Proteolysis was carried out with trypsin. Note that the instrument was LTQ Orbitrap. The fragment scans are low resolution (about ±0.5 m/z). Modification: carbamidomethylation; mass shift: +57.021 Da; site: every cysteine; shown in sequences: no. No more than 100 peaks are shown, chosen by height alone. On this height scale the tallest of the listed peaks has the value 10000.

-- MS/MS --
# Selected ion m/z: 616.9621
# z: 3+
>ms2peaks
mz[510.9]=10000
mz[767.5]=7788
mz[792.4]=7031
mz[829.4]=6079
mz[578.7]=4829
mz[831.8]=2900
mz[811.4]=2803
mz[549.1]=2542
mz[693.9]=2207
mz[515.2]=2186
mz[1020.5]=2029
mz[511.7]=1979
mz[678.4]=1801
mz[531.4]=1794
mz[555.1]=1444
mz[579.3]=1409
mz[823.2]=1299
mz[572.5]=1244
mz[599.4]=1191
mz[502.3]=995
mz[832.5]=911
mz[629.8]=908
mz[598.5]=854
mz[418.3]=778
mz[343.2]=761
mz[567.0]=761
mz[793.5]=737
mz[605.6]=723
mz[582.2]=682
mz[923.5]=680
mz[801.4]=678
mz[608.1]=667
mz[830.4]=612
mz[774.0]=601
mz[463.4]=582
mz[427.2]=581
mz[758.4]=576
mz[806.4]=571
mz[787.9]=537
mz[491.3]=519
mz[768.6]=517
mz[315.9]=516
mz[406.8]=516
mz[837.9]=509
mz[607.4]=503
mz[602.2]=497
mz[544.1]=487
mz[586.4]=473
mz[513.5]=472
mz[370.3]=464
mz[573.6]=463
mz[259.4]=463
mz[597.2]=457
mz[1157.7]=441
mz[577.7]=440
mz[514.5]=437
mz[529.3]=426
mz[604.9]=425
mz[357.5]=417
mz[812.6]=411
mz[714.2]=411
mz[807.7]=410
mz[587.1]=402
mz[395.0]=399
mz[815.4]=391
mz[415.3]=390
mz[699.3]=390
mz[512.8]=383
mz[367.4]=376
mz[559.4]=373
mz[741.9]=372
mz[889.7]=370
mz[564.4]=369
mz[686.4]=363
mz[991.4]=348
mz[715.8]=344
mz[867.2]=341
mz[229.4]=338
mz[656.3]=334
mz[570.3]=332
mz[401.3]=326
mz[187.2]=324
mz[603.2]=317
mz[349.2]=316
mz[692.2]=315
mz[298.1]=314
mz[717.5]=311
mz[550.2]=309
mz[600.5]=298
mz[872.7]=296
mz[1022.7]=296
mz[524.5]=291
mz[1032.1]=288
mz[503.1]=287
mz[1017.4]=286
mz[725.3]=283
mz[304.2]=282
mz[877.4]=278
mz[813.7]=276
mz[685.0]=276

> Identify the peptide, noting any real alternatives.
DAEFKTHPMNFLNER
Confidence in the match: confident

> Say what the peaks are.
b3-H2O (298.1) | y2 (304.2) | y3 (418.3) | y8²⁺ (510.9) | b9²⁺ (529.3) | y4 (531.4) | y13³⁺ (555.1) | y14³⁺ (578.7) | y9²⁺ (579.3) | y10²⁺ (629.8) | y5 (678.4) | y11²⁺ (693.9) | y12²⁺ (767.5) | y6 (792.4) | y6 isotope (793.5) | b7-H2O (811.4) | b7-H2O isotope (812.6) | b7 (829.4) | b7 isotope (830.4) | y13²⁺ (831.8) | b14²⁺ (837.9) | y7 (923.5) | y8 (1020.5)

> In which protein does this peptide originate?
Alcohol dehydrogenase 1 (ADH1, Q2R8Z5), residues 301 to 315; the same sequence is also encoded elsewhere (other genes: 1).

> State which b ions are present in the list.
b7, b9 and b14.